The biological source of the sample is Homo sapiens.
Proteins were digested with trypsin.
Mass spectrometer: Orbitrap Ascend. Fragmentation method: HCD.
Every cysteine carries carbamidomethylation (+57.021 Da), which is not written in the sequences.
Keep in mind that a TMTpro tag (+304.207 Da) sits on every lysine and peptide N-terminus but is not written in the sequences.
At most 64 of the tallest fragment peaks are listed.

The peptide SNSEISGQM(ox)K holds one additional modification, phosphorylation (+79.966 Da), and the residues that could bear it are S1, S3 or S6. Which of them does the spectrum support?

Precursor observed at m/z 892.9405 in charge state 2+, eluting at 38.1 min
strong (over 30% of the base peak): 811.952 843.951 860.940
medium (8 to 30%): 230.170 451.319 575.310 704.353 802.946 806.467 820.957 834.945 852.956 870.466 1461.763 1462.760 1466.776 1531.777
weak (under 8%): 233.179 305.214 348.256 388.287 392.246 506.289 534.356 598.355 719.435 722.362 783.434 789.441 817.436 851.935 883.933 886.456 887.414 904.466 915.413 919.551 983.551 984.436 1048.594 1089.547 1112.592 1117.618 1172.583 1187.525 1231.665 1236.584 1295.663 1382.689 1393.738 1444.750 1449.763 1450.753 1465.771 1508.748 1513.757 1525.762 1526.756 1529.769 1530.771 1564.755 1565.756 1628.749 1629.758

The site is S3: SNS(ph)EISGQM(ox)K. The modification must be on S3, not on S1, to fit b1 at 392.246 and b2 at 506.289. y5 at 870.466, b5 at 915.413 and y6 at 983.551 will fit S3 but will not fit S6.

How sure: 0.99
Interpreted peaks: precursor-H3PO4++ at 843.951, precursor-CH4SO++ at 860.940, y5-CH4SO at 806.467, y5 at 870.466, b3-H3PO4 at 575.310, y1 at 451.319, b4-H3PO4 at 704.353, y2-CH4SO at 534.356, b5 at 915.413, cleaved tag at 305.214, y4-CH4SO at 719.435, b5-H3PO4 at 817.436, y4 at 783.434, b2 at 506.289, b8-H3PO4 at 1089.547, b1 at 392.246, y6-CH4SO at 919.551, precursor-H2O++ at 883.933, y6 at 983.551, a5 at 887.414, y7-CH4SO at 1048.594, y7 at 1112.592, b6-H2O at 984.436, b6-H3PO4 at 904.466, y2 at 598.355, b8 at 1187.525, y9-H3PO4 at 1295.663, b9-H3PO4 at 1236.584